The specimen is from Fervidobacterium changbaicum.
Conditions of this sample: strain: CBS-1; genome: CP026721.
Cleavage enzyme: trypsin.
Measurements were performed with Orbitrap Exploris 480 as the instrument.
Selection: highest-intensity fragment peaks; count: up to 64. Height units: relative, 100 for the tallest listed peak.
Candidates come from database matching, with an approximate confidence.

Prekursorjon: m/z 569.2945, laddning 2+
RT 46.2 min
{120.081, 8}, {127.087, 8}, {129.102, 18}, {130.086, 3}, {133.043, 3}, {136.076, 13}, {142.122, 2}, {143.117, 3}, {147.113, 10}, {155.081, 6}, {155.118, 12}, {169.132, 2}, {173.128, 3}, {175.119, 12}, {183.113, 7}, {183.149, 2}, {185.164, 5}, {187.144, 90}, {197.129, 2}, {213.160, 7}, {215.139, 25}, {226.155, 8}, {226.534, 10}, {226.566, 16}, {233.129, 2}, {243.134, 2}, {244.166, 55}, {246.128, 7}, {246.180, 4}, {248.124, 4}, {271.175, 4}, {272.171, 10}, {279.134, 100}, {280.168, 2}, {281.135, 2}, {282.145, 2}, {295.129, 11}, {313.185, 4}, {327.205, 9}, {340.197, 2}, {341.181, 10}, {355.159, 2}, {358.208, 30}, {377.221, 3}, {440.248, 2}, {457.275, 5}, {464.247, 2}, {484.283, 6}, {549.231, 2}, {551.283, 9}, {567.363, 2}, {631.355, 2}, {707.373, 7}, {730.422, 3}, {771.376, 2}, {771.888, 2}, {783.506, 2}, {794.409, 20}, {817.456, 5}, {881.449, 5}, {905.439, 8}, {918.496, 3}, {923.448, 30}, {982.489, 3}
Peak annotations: 147.113 y1, 246.180 y2, 377.221 y3, 464.247 y4, 551.283 y5, 707.373 y7, 794.409 y8, 923.448 y9, 215.139 b2, 129.102 y1-H2O, 130.086 y1-NH3, 905.439 y9-H2O, 197.129 b2-H2O, 187.144 a2
ID: TLESGVSSMVK, probability 0.99
PTMs: none; Precursor error: -0.2 ppm; Residues whose order the peaks leave open: T1-L2, G5-V6